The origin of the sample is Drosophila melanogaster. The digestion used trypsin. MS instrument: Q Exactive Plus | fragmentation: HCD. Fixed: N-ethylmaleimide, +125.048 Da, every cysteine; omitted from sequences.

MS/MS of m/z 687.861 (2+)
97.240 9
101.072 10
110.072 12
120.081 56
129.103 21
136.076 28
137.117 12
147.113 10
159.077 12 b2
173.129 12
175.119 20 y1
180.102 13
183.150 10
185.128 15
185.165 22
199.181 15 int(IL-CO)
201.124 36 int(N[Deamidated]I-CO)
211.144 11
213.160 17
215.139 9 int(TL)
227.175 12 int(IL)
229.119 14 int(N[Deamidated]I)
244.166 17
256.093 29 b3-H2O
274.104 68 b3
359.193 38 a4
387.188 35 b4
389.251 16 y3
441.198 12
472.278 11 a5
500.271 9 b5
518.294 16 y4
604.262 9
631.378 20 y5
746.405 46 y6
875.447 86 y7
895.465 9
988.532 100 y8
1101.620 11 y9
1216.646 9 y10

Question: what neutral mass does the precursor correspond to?
1373.707 Da, found by subtracting 1.00728 from the m/z and multiplying the difference by 2.

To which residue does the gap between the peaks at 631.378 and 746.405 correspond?
The residue matching the gap of 115.027 is aspartate (D), residue mass 115.027.

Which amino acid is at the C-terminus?
The residue is arginine (R).

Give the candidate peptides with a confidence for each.
ASN[Deamidated]ILEDLETLR [high, 99%]

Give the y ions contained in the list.
y1, y3, y4, y5, y6, y7, y8, y9 and y10.

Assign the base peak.
m/z: 988.532 | Ion: y8 | Description: the last 8 residues (LEDLETLR), charge 1+